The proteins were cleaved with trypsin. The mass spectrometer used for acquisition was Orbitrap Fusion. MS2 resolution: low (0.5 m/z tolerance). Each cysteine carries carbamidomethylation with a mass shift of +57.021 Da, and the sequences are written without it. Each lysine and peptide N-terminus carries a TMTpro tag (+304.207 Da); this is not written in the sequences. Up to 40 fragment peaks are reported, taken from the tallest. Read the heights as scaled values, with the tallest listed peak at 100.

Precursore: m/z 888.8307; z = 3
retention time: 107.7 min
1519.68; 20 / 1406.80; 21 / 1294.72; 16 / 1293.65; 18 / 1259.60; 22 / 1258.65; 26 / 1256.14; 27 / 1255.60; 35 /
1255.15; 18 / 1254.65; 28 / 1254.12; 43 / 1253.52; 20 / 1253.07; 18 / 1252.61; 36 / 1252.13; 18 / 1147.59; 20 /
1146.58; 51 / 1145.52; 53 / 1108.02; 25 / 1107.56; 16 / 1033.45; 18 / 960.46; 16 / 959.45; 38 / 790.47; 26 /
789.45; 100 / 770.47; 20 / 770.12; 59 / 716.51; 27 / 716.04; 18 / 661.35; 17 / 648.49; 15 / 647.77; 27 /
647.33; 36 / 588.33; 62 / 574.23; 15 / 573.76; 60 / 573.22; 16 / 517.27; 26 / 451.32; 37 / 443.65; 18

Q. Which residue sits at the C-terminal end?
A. Lysine (K)

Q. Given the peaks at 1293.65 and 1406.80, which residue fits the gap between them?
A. The step is 113.15; leucine or isoleucine (L/I) has residue mass 113.08 and matches it.

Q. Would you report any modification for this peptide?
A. No.

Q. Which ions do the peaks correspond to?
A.
451.32,y1 +K
588.33,y2 +H
716.51,y3 +Q
959.45,y5 +DQ
1145.52,y6 +W
573.22,y6^2
1258.65,y7 +L
661.35,b3 +EVQ
789.45,b4 +Q
1033.45,b6 +PF
517.27,b6^2
1293.65,b8 +LF
647.33,b8^2
1406.80,b9 +L
1108.02,b15^2
790.47,b4 isotope
960.46,y5 isotope
1259.60,y7 isotope
1294.72,b8 isotope

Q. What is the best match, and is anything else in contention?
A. EVQQPFLFLLWDQQHK (0.99)

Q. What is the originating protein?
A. Plasma protease C1 inhibitor (SERPING1, F7F4G6), residues 599 to 614; the same sequence is also encoded elsewhere (other genes: 1).